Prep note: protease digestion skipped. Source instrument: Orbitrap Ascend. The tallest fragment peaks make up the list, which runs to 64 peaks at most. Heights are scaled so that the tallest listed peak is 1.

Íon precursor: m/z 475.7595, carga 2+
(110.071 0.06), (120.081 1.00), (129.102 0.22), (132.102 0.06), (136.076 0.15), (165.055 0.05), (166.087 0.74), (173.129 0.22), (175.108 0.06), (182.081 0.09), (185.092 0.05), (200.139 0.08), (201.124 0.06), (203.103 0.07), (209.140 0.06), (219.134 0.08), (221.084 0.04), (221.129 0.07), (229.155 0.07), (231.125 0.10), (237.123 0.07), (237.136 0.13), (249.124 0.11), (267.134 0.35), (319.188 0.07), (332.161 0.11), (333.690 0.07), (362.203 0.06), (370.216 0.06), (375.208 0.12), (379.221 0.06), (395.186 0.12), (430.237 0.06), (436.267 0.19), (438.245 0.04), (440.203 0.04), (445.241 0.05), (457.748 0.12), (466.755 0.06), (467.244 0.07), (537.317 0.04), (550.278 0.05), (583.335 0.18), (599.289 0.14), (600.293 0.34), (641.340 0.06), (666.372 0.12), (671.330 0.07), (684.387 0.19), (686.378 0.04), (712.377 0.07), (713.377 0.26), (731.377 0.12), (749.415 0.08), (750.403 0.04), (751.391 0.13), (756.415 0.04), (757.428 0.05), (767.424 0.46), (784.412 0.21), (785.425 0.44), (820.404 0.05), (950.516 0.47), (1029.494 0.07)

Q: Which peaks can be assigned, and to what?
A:
166.087: y1
267.134: y2
200.139: b2
436.267: b4
583.335: b5
684.387: b6
785.425: b7
249.124: y2-H2O
319.188: b3-H2O
666.372: b6-H2O
333.690: b6-H2O^2
767.424: b7-H2O
466.755: prec-H2O^2
467.244: prec-NH3^2
950.516: prec
175.108: int. TT-CO
185.092: int. TT-H2O
203.103: int. TT
209.140: int. HV-CO
237.136: int. HV
110.071: immonium H
120.081: immonium F

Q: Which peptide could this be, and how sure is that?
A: AKHVFTTF
Probability correct: 99%

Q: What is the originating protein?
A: Transmembrane protein 70, mitochondrial (TMEM70, Q9BUB7), residues 205 to 212.

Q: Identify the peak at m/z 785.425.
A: The ion at m/z 785.425 is b7, corresponding to the first 7 residues (AKHVFTT), charge 1+.